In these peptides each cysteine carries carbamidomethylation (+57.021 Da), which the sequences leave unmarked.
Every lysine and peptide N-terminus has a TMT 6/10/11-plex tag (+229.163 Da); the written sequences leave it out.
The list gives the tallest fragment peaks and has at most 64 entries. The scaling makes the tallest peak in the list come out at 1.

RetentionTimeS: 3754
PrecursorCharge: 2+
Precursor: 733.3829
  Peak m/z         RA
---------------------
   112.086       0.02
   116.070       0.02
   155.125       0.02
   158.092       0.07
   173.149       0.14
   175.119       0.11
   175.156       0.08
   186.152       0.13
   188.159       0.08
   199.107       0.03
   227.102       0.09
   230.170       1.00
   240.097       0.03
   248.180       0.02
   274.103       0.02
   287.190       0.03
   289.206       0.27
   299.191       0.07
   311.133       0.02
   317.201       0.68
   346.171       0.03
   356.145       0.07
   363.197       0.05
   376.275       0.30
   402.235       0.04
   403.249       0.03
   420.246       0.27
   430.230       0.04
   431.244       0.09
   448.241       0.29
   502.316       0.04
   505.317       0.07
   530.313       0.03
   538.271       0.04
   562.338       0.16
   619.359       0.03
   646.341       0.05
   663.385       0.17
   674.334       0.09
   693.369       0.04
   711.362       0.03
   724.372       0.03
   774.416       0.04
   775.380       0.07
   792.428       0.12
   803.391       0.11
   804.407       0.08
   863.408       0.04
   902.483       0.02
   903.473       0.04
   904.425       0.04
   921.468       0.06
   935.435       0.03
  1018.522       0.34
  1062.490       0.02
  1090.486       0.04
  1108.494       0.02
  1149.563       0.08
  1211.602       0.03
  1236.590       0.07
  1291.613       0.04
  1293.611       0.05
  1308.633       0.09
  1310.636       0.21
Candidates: {"SMPEQ[+0.9840]TGEK": "99%"}
Mods: deamidation on Q5 | Formula: C56[13C]8H106N12[15N]2O22S | Monoisotopic mass: 1464.7536 Da | Mass error: -1.6 ppm | Bonds covered: 8 of 8 | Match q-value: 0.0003 | Protein's organism: Homo sapiens
Ions assigned: 230.17 -> whole tag; 317.20 -> b1; 1018.52 -> y7; 376.28 -> y1; 448.24 -> b2; 420.25 -> a2; 289.21 -> a1; 663.39 -> y4; 562.34 -> y3; 792.43 -> y5; 227.10 -> PE internal; 674.33 -> b4; 1149.56 -> y8; 505.32 -> y2; 356.15 -> PEQ[+0.9840] internal; 921.47 -> y6; 646.34 -> a4; 774.42 -> y5-H2O; 430.23 -> b2-H2O; 904.43 -> b6; 1090.49 -> b8; 724.37 -> precursor-H2O^2; 199.11 -> PE-CO internal; 1062.49 -> a8

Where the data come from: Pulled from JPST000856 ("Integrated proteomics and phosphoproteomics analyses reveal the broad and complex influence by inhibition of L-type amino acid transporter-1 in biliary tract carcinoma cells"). Organism: Homo sapiens. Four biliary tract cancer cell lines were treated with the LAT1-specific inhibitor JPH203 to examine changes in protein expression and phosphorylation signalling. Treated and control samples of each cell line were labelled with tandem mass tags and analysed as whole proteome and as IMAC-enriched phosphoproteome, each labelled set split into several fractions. Sample details: strain: HuCCT1; material: biliary tract cancer cells; extract: whole proteome. Proteins were cut into peptides with trypsin. Instrument for these spectra: Q Exactive.